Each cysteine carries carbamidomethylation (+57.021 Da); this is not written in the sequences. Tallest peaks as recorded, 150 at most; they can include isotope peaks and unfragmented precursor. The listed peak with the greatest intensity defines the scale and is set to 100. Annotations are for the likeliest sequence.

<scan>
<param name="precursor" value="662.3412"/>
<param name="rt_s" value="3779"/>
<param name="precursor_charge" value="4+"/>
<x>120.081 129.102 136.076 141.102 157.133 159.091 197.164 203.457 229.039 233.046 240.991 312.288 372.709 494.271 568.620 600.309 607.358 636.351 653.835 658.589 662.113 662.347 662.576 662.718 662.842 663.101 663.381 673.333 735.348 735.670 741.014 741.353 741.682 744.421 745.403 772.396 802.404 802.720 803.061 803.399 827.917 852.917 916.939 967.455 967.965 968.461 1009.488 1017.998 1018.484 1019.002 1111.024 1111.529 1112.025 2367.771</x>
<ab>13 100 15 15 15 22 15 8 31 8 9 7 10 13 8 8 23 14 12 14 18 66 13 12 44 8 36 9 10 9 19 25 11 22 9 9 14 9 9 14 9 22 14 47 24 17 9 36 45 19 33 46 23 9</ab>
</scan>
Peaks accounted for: imm(Y) 136.076, imm(W) 159.091, y6^2 372.709, y4 494.271, y14^3 568.620, y5 607.358, y18^3 741.014, y18^3 13C 741.353, y18^3 13C2 741.682, y6 744.421, y13^2 772.396, y20^3 802.404, y15^2 916.939, y16^2 967.455, y17-17^2 1009.488, y17^2 1017.998, y18^2 1111.024, y18^2 13C 1111.529, y18^2 13C2 1112.025
Sequence: KIAIWTTECENREAVTHIGRVY
Estimated probability: 0.90
Molecular formula: C116H184N34O35S
Explained intensity: 37%
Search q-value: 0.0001
From protein: Eukaryotic translation initiation factor 4E (EIF4E, P06730)
Taxon: Homo sapiens
Order taken from the database: K1-I2, A3-I4, E10-T16, G19-Y22

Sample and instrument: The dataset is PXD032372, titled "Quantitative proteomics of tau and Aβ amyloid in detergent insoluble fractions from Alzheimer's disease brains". Sample origin: Homo sapiens. Experimental condition: material: frontal cortex; clinical group: Alzheimer's disease. Peptides were generated by digestion with Lys-N. Fragmentation by HCD; spectra measured on Orbitrap Eclipse.